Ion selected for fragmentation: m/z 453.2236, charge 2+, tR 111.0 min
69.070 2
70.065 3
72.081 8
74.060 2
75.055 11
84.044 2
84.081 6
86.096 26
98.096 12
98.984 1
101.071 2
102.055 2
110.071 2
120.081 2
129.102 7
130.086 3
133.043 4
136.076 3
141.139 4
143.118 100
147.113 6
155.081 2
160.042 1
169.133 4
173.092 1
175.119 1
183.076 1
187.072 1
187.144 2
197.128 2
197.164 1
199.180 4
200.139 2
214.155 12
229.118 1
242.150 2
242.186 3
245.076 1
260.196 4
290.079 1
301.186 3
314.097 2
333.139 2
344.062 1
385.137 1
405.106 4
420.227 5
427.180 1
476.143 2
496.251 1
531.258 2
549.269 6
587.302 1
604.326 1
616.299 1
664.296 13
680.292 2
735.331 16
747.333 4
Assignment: (+57.02)-IADEC(+57.02)LK
How sure: 90%
Mods: carbamidomethylation on the N-terminus and carbamidomethylation on C5; Monoisotopic mass: 904.4324 Da; Error: +0.3 ppm; Backbone bonds with an ion: 6 of 6; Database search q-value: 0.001; Source protein: Leucine--tRNA ligase (leuS, P56457); Protein positions: 233-239; Residues whose order the peaks leave open: none
Identified fragments:
y1: 147.113
y2: 260.196
y3: 420.227
y4: 549.269
y5: 664.296
y6: 735.331
b2: 242.150
y1-H2O: 129.102
y1-NH3: 130.086
y2-H2O: 242.186
y4-H2O: 531.258
a1: 143.118
a2: 214.155
internal-AD: 187.072
internal-DE: 245.076
internal-EC(+57.02): 290.079
internal-DEC(+57.02): 405.106
internal-ADEC(+57.02): 476.143
imm E-H2O: 84.044
imm K-NH3: 84.081
imm L/I: 86.096
imm E: 102.055
imm C(cam): 133.043

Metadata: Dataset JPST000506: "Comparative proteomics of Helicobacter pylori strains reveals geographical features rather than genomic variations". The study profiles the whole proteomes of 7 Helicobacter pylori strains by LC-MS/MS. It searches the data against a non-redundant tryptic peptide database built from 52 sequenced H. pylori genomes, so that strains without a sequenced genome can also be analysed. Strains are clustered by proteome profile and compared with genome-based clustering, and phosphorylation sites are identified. Recorded for this sample: organism: Helicobacter pylori. The proteins were cleaved with trypsin.